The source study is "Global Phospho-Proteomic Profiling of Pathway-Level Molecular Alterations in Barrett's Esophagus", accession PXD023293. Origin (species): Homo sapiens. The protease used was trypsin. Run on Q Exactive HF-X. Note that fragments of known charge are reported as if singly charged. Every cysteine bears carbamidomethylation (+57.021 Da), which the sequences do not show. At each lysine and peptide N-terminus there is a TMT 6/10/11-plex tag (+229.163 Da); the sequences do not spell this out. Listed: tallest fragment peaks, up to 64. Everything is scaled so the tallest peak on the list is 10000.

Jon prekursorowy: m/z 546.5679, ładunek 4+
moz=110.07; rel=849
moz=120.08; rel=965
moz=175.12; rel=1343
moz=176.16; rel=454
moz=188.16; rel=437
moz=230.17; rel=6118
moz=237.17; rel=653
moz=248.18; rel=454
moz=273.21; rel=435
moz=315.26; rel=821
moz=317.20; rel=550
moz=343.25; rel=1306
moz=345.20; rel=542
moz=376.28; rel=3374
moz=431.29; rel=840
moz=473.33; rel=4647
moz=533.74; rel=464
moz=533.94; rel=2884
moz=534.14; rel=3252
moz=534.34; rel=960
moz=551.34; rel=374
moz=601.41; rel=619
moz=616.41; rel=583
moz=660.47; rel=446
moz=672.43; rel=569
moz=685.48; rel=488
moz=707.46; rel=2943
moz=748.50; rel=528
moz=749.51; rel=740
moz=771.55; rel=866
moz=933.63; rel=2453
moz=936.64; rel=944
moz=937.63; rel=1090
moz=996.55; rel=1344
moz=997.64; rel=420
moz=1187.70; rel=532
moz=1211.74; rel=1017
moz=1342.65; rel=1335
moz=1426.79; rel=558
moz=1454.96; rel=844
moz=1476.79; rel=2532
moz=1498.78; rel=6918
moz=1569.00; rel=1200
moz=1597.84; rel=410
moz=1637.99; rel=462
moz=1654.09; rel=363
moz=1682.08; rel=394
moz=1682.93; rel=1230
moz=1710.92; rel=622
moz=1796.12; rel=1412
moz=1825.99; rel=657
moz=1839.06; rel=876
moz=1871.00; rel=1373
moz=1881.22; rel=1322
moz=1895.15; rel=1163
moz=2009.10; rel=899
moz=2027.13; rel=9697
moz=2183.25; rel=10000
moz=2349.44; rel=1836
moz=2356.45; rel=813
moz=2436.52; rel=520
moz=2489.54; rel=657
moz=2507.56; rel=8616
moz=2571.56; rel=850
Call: DGKLVSESSDVLPK and a sodium ion in place of a proton (+21.982 Da), position not fixed by the fragments (40%)
Observed mass: 2182.242 Da
Ions assigned:
moz=110.07; rel=849; label=n/a
moz=120.08; rel=965; label=n/a
moz=175.12; rel=1343; label=n/a
moz=176.16; rel=454; label=n/a
moz=188.16; rel=437; label=n/a
moz=230.17; rel=6118; label=tag ion
moz=237.17; rel=653; label=y2 2+
moz=248.18; rel=454; label=n/a
moz=273.21; rel=435; label=n/a
moz=315.26; rel=821; label=n/a
moz=317.20; rel=550; label=a1
moz=343.25; rel=1306; label=n/a
moz=345.20; rel=542; label=b1
moz=376.28; rel=3374; label=y1
moz=431.29; rel=840; label=n/a
moz=473.33; rel=4647; label=y2
moz=533.74; rel=464; label=n/a
moz=533.94; rel=2884; label=n/a
moz=534.14; rel=3252; label=n/a
moz=534.34; rel=960; label=n/a
moz=551.34; rel=374; label=n/a
moz=601.41; rel=619; label=n/a
moz=616.41; rel=583; label=n/a
moz=660.47; rel=446; label=n/a
moz=672.43; rel=569; label=n/a
moz=685.48; rel=488; label=y4
moz=707.46; rel=2943; label=n/a
moz=748.50; rel=528; label=n/a
moz=749.51; rel=740; label=n/a
moz=771.55; rel=866; label=n/a
moz=933.63; rel=2453; label=n/a
moz=936.64; rel=944; label=n/a
moz=937.63; rel=1090; label=n/a
moz=996.55; rel=1344; label=y7
moz=997.64; rel=420; label=n/a
moz=1187.70; rel=532; label=b7
moz=1211.74; rel=1017; label=n/a
moz=1342.65; rel=1335; label=n/a
moz=1426.79; rel=558; label=n/a
moz=1454.96; rel=844; label=n/a
moz=1476.79; rel=2532; label=n/a
moz=1498.78; rel=6918; label=b10
moz=1569.00; rel=1200; label=n/a
moz=1597.84; rel=410; label=b11
moz=1637.99; rel=462; label=n/a
moz=1654.09; rel=363; label=n/a
moz=1682.08; rel=394; label=n/a
moz=1682.93; rel=1230; label=a12
moz=1710.92; rel=622; label=b12
moz=1796.12; rel=1412; label=n/a
moz=1825.99; rel=657; label=n/a
moz=1839.06; rel=876; label=y13
moz=1871.00; rel=1373; label=n/a
moz=1881.22; rel=1322; label=n/a
moz=1895.15; rel=1163; label=n/a
moz=2009.10; rel=899; label=n/a
moz=2027.13; rel=9697; label=n/a
moz=2183.25; rel=10000; label=precursor
moz=2349.44; rel=1836; label=n/a
moz=2356.45; rel=813; label=n/a
moz=2436.52; rel=520; label=n/a
moz=2489.54; rel=657; label=n/a
moz=2507.56; rel=8616; label=n/a
moz=2571.56; rel=850; label=n/a